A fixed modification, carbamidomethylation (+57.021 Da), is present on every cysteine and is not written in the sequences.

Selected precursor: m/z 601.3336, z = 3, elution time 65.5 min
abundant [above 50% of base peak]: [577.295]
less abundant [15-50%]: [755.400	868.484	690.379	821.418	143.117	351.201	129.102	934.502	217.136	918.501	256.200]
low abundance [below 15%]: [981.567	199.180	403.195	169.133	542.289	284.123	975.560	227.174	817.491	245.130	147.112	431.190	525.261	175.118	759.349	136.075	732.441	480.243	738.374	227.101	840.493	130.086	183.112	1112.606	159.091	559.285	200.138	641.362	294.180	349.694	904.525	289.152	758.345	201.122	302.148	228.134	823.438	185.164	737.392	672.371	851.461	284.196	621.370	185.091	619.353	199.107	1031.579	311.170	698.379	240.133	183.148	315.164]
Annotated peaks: 147.112 -> y1, 294.180 -> y2, 351.201 -> y3, 480.243 -> y4, 577.295 -> y5, 289.152 -> y5++, 690.379 -> y6, 821.418 -> y7, 934.502 -> y8, 200.138 -> b2, 315.164 -> b3, 542.289 -> b5, 641.362 -> b6, 698.379 -> b7, 349.694 -> b7++, 755.400 -> b8, 868.484 -> b9, 981.567 -> b10, 1112.606 -> b11, 129.102 -> y1-H2O, 130.086 -> y1-NH3, 559.285 -> y5-H2O, 672.371 -> y6-H2O, 183.112 -> b2-NH3, 525.261 -> b5-NH3, 737.392 -> b8-H2O, 738.374 -> b8-NH3, 851.461 -> b9-NH3, 840.493 -> a9, 199.107 -> internal PE-CO, 199.180 -> internal IL-CO, 217.136 -> internal LM-CO, 227.101 -> internal PE, 227.174 -> internal IL, 228.134 -> internal LN, 245.130 -> internal LM, 284.123 -> internal PEG, 284.196 -> internal GIL, 431.190 -> internal PEGF
Interpretation: KADLNVGGILMLPEGFK (firm, 99%)
Cleavages seen: 14 of 16 | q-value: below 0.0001 | Protein match: Cytochrome f (petA, A0T0C9) | Protein positions: 96-112 | Organism: Phaeodactylum tricornutum | Order taken from the database: K1-A2, L4-N5

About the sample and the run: The material is from Phaeodactylum tricornutum. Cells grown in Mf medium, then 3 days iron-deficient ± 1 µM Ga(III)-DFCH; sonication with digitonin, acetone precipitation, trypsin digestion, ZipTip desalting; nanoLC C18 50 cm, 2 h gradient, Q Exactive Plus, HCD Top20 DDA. The sample: material: cells. The protein sample was treated with trypsin for digestion. MS used: Q Exactive Plus.